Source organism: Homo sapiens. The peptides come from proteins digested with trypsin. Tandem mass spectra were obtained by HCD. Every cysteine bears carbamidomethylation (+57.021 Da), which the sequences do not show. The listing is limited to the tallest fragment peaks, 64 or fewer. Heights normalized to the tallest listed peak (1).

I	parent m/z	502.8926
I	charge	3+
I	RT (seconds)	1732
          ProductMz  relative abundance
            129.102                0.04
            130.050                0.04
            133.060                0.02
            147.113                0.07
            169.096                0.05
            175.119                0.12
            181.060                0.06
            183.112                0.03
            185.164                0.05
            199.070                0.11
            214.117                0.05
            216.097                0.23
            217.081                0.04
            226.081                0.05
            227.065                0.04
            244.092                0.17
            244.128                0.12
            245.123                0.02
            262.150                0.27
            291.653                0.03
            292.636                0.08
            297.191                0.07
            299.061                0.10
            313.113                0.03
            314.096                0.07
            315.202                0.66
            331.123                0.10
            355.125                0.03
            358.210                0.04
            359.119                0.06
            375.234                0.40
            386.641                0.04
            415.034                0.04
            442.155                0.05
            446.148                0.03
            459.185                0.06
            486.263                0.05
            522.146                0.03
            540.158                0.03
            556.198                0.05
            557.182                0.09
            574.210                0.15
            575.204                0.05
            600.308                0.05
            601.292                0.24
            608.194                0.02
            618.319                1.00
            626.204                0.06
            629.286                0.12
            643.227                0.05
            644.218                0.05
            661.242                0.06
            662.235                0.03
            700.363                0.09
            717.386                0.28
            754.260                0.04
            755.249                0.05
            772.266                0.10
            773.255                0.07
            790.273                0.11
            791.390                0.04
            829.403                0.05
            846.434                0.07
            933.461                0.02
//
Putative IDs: {"SQDQDSEVNELSR": "firm"}
Calculated mass: 1505.6594 Da; Precursor error: -2.3 ppm; Matched intensity: 68%; Cleavages seen: 10 of 12; Organism: Homo sapiens; Observed mass: 1505.656 Da
Ions assigned: 175.119 [y1]; 199.070 [b2-NH3]; 214.117 [internal VN]; 216.097 [b2]; 217.081 [internal SE]; 244.092 [internal QD]; 244.128 [y4-NH3^2]; 245.123 [y2-NH3]; 262.150 [y2]; 313.113 [b3-H2O]; 314.096 [b3-NH3]; 331.123 [b3]; 358.210 [y3-NH3]; 359.119 [internal DQD]; 375.234 [y3]; 442.155 [b4-NH3]; 446.148 [internal DQDS]; 459.185 [b4]; 486.263 [y4-H2O]; 556.198 [b5-H2O]; 557.182 [b5-NH3]; 574.210 [b5]; 600.308 [y5-H2O]; 601.292 [y5-NH3]; 618.319 [y5]; 643.227 [b6-H2O]; 644.218 [b6-NH3]; 661.242 [b6]; 700.363 [y6-NH3]; 717.386 [y6]; 772.266 [b7-H2O]; 773.255 [b7-NH3]; 829.403 [y7-NH3]; 846.434 [y7]; 933.461 [y8]